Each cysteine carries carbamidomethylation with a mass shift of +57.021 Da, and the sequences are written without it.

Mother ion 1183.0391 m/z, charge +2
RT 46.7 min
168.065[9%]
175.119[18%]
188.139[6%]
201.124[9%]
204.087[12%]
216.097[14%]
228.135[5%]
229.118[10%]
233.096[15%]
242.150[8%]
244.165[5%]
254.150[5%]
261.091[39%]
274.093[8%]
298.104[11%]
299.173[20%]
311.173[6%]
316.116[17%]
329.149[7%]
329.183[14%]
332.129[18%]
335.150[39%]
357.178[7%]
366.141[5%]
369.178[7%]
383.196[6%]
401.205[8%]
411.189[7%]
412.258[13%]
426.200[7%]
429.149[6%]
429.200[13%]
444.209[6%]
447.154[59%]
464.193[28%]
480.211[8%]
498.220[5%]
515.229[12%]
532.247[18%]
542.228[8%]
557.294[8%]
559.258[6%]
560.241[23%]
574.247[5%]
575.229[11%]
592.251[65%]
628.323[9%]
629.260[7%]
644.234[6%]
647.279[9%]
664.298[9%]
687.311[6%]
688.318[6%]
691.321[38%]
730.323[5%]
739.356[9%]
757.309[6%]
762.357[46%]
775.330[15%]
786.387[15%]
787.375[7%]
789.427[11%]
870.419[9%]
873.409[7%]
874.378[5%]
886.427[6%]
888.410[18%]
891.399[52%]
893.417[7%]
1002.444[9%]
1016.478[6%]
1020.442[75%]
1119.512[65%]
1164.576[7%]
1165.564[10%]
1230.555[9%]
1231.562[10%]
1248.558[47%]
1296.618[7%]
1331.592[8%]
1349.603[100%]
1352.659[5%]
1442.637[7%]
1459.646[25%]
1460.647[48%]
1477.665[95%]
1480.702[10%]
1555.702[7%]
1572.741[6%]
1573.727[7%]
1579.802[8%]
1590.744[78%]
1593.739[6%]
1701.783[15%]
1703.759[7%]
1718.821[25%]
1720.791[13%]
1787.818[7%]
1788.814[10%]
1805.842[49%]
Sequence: MEADLSQLQTEVEEAVQECR, 99%
PTMs: only the fixed ones
Elemental formula: C95H157N27O39S2
Theoretical neutral mass: 2364.0573 Da
Precursor mass error: +2.7 ppm
Bonds covered: 18 of 19
Neutral mass: 2364.064 Da
Interpreted peaks: y1 = 175.119, internal-LS = 201.124, internal-SQ = 216.097, internal-VQ = 228.135, internal-DL = 229.118, a2 = 233.096, internal-QL = 242.150, b2 = 261.091, internal-EAD-18 = 298.104, internal-AVQ = 299.173, internal-LSQ-18 = 311.173, internal-EAD = 316.116, internal-LSQ = 329.183, b3 = 332.129, y2 = 335.150, internal-VQE = 357.178, b4-18 = 429.149, internal-EADL = 429.200, internal-DLSQ = 444.209, b4 = 447.154, y3 = 464.193, a5 = 532.247, b5-18 = 542.228, b5 = 560.241, y4-18 = 574.247, y4-17 = 575.229, y4 = 592.251, b6-18 = 629.260, y5 = 691.321, y12-18(2+) = 730.323, y6 = 762.357, b7 = 775.330, y7-17 = 874.378, b8 = 888.410, y7 = 891.399, b9 = 1016.478, y8 = 1020.442, y9 = 1119.512, y10-18 = 1230.555, y10-18 13C = 1231.562, y10 = 1248.558, y11-18 = 1331.592, y11 = 1349.603, y12-18 = 1459.646, y12-17 = 1460.647, y12 = 1477.665, y13-18 = 1572.741, y13-17 = 1573.727, y13 = 1590.744, y14-17 = 1701.783, y14 = 1718.821, y15-18 = 1787.818, y15-17 = 1788.814, y15 = 1805.842

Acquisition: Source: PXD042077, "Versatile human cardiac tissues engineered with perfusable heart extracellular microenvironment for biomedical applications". Organism(s): Sus scrofa domesticus. Sample details: material: decellularized heart extracellular matrix hydrogel. Digestion enzyme: trypsin. The measurements used Q Exactive HF as the mass spectrometer and HCD for fragmentation.